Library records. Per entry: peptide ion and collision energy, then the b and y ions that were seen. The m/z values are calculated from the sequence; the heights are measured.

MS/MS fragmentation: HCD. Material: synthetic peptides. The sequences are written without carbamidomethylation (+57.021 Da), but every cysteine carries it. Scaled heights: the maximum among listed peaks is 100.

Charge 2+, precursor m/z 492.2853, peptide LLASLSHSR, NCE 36
	175.1190;8.6 y1
	227.1754;30.9 b2
	243.6246;2.8 y4(2+)
	262.1510;6.7 y2
	298.2125;3.0 b3
	300.1666;3.0 y5(2+)
	343.6826;7.9 y6(2+)
	379.2012;7.9 y7(2+)
	385.2445;1.3 b4
	399.2099;8.2 y3
	435.7432;2.9 y8(2+)
	486.2419;27.6 y4
	599.3260;15.1 y5
	686.3580;40.6 y6
	757.3951;100.0 y7
	870.4792;12.1 y8

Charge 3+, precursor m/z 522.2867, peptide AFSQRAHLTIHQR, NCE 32
	175.1190;33.1 y1
	219.1128;10.1 b2
	220.6219;4.3 y3(2+)
	277.1639;3.6 y4(2+)
	303.1775;9.1 y2
	384.2298;4.6 y6(2+)
	399.7039;24.2 b7(2+)
	440.2365;22.7 y3
	452.7592;2.7 y7(2+)
	456.2459;12.6 b8(2+)
	506.7698;7.4 b9(2+)
	553.3205;19.3 y4
	654.3682;42.2 y5
	661.3416;7.7 b6
	673.8737;100.0 y11(2+)
	747.4078;26.3 y12(2+)
	767.4523;18.6 y6
	798.4006;23.6 b7

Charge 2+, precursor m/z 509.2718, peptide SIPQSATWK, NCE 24
	147.1128;0.7 y1
	201.1234;7.5 b2
	333.1921;0.2 y2
	409.2138;100.0 y7(2+)
	434.2398;0.3 y3
	465.7558;0.4 y8(2+)
	505.2769;0.3 y4
	592.3090;2.1 y5
	720.3675;1.3 y6
	817.4203;32.3 y7

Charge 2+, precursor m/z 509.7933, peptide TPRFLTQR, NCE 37
	175.1190;100.0 y1
	199.1077;8.4 b2
	303.1775;12.0 y2
	355.2088;8.3 b3
	404.2252;27.9 y3
	410.7430;18.0 y6(2+)
	459.2694;44.0 y7(2+)
	502.2773;6.5 b4
	517.3093;35.1 y4
	615.3613;19.2 b5
	664.3777;96.1 y5
	716.4090;14.8 b6
	844.4676;13.9 b7

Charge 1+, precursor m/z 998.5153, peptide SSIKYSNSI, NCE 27
	288.1554;13.2 b3
	416.2504;44.1 b4
	579.3137;100.0 b5
	583.2722;12.4 y5
	666.3457;53.2 b6
	711.3672;62.5 y6
	780.3887;34.9 b7
	824.4512;17.5 y7
	867.4207;37.0 b8

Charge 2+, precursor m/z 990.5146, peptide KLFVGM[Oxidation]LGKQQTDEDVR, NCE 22
	175.1190;7.5 y1
	274.1874;100.0 y2
	389.2143;7.7 y3
	488.3231;8.9 b4
	518.2569;33.2 y4
	805.4641;11.0 b7
	862.3901;6.4 y7
	869.9250;29.3 y15(2+)
	1118.5437;7.0 y9
	1175.5651;10.0 y10
	1288.6492;12.5 y11
	1462.7722;16.0 b13
	1492.7061;14.2 y13
	1706.8418;51.4 b15

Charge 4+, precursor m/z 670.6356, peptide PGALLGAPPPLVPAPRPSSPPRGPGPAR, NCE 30
	155.0815;2.9 b2
	172.1080;0.8 y3(2+)
	226.1186;14.4 b3
	339.2027;16.9 b4
	452.2867;8.4 b5
	497.2831;0.3 y5
	509.3082;2.9 b6
	532.9621;0.7 y16(3+)
	554.3045;0.5 y6
	580.3453;9.4 b7
	588.3176;0.4 y12(2+)
	636.0305;5.3 y19(3+)
	668.3814;21.2 y20(3+)
	677.3981;0.8 b8
	700.7324;100.0 y21(3+)
	724.4114;8.8 y22(3+)
	743.4185;35.1 y23(3+)
	781.1132;14.7 y24(3+)
	798.9395;3.7 y16(2+)
	818.8079;1.6 y25(3+)
	953.5421;5.4 y19(2+)
	1002.0685;4.4 y20(2+)
	1050.5948;1.5 y21(2+)

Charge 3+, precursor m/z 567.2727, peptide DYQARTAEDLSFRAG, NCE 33
	147.0764;6.3 y2
	279.0975;21.6 b2
	303.1775;6.2 y3
	407.1561;3.4 b3
	450.2459;29.9 y4
	537.2780;80.4 y5
	611.8124;7.8 y11(2+)
	634.2944;5.4 b5
	647.3309;74.2 y12(2+)
	650.3621;27.7 y6
	711.3602;100.0 y13(2+)
	765.3890;26.0 y7
	806.3792;7.0 b7
	894.4316;8.0 y8
	935.4218;9.6 b8
	1050.4487;21.8 b9

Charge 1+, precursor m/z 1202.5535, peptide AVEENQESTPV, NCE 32
	171.1128;74.5 b2
	215.1390;87.5 y2
	300.1554;60.6 b3
	316.1867;13.3 y3
	429.1980;60.0 b4
	543.2409;82.9 b5
	671.2995;100.0 b6
	800.3421;51.4 b7
	887.3741;5.4 b8

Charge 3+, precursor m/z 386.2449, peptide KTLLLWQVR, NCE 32
	175.1190;76.9 y1
	230.1499;10.0 b2
	274.1874;39.8 y2
	343.2340;14.8 b3
	402.2459;100.0 y3
	456.3181;32.1 b4
	569.4021;17.7 b5
	588.3253;80.1 y4
	701.4093;4.7 y5

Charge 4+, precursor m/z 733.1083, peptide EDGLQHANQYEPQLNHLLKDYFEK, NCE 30
	147.1128;4.6 y1
	245.0768;4.1 b2
	276.1554;6.3 y2
	302.0983;0.8 b3
	351.1607;4.5 y5(2+)
	415.1823;2.7 b4
	423.2238;5.8 y3
	433.1936;4.0 b8(2+)
	436.2312;0.7 y10(3+)
	497.2229;4.3 b9(2+)
	548.9630;21.3 y13(3+)
	578.7545;1.7 b10(2+)
	586.2871;14.3 y4
	596.8217;1.8 y9(2+)
	643.2758;0.7 b11(2+)
	653.8431;3.4 y10(2+)
	701.3141;6.4 y5
	710.3852;7.3 y11(2+)
	751.3369;1.7 b7
	774.4145;5.5 y12(2+)
	796.3975;3.7 y19(3+)
	822.9409;100.0 y13(2+)
	829.4091;7.0 y6
	865.3799;5.5 b8
	887.4622;8.0 y14(2+)
	895.7855;5.2 y22(3+)
	934.1278;0.7 y23(3+)
	942.4931;8.5 y7
	968.9938;7.5 y15(2+)
	993.4385;7.1 b9
	994.4665;2.7 b17(2+)
	1051.0085;0.8 b18(2+)
	1055.5771;4.6 y8
	1090.0446;0.6 y17(2+)
	1125.5631;0.7 y18(2+)
	1156.5018;2.4 b10
	1192.6361;3.1 y9
	1285.5443;2.2 b11
	1306.6790;3.8 y10
	1419.7631;1.9 y11

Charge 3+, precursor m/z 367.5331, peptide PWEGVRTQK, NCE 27
	147.1128;21.2 y1
	284.1393;32.9 b2
	344.7086;15.5 y6(2+)
	363.1901;8.7 b6(2+)
	376.2191;4.3 y3
	409.2299;49.4 y7(2+)
	413.1819;6.8 b3
	413.7140;5.8 b7(2+)
	470.2034;11.2 b4
	477.7432;7.3 b8(2+)
	502.2696;100.0 y8(2+)
	532.3202;6.7 y4
	631.3886;4.5 y5
	688.4100;72.5 y6
	817.4526;42.9 y7

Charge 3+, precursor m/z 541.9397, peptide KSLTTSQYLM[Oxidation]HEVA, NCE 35
	189.1234;100.0 y2
	216.1343;10.3 b2
	329.2183;15.1 b3
	430.2660;12.4 b4
	439.7075;3.5 y7(2+)
	455.2249;25.4 y4
	531.3137;18.8 b5
	602.2603;15.6 y5
	618.3457;12.4 b6
	653.8267;8.5 b11(2+)
	704.8425;5.0 y12(2+)
	715.3444;12.9 y6
	718.3480;18.2 b12(2+)
	746.4043;25.5 b7
	767.8821;2.5 b13(2+)
	878.4077;10.5 y7
	909.4677;7.5 b8
	1022.5517;2.6 b9
	1169.5870;3.1 b10

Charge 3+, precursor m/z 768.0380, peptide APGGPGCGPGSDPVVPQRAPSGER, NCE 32
	169.0972;7.6 b2
	175.1190;7.2 y1
	181.0951;1.3 y3(2+)
	226.1186;5.0 b3
	283.1401;5.8 b4
	499.2623;10.4 y9(2+)
	545.2678;1.6 y5
	548.7965;2.0 y10(2+)
	597.2449;3.2 b7
	616.3049;2.2 y6
	646.8571;100.0 y12(2+)
	654.2664;1.9 b8
	704.3706;2.8 y13(2+)
	747.8866;1.6 y14(2+)
	776.3973;3.2 y15(2+)
	824.9237;21.4 y16(2+)
	853.4344;25.6 y17(2+)
	933.4498;6.5 y18(2+)
	961.9605;10.0 y19(2+)
	1010.4869;11.2 y20(2+)
	1038.9976;4.4 y21(2+)
	1067.5083;14.7 y22(2+)
	1292.7069;2.0 y12